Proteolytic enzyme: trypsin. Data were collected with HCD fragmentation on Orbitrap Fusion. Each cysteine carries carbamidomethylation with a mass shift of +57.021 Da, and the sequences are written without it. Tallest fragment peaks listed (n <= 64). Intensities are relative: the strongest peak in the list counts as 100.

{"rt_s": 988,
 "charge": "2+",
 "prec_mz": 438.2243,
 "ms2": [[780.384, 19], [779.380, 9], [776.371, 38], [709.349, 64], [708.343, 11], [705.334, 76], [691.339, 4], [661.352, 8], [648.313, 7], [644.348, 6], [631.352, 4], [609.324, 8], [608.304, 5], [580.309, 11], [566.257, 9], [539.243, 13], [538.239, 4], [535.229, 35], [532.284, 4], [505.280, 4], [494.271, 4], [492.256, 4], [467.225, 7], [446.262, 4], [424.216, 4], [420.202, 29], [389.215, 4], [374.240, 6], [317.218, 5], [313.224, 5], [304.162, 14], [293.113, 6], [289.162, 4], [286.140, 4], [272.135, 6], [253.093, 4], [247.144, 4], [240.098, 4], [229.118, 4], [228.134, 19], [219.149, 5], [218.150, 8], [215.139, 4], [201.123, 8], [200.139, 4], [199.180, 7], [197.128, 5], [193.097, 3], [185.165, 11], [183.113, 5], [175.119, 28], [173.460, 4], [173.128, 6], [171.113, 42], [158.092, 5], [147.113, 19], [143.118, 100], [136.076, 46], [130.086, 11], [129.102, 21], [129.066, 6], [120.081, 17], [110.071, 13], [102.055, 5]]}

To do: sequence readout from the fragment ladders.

Converting the precursor at m/z 438.2243 (2+) to neutral mass gives 874.434 Da.

Stepping through the y ions from the C-terminus, beginning from water plus a proton (19.018):
y1 175.119: +156.101 = R
y2 289.162: +114.043 = N
y3 420.202: +131.040 = M
y4 535.229: +115.027 = D
y5 648.313: +113.084 = L/I
y6 705.334: +57.021 = G
y7 776.371: +71.037 = A
Subtracting the last y ion from MH+: 99.07 = V

b ions in order from the N-terminus, measured from a proton (1.007):
b2 171.113: +170.106 = possibly A + V, or G + L/I
b3 228.134: +57.021 = G

The assignment is VAGIDMNR, and calculation gives its mass as 874.433 Da. These steps cannot tell L from I.

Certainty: 99%
Peak assignments:
  143.118 a2
  705.334 y6
  171.113 b2
  776.371 y7
  535.229 y4
  420.202 y3
  175.119 y1
  228.134 b3
  201.123 int. ID-CO
  648.313 y5
  129.066 int. AG
  272.135 y2-NH3
  158.092 y1-NH3
  289.162 y2
  286.140 int. GID
  229.118 int. ID
  200.139 a3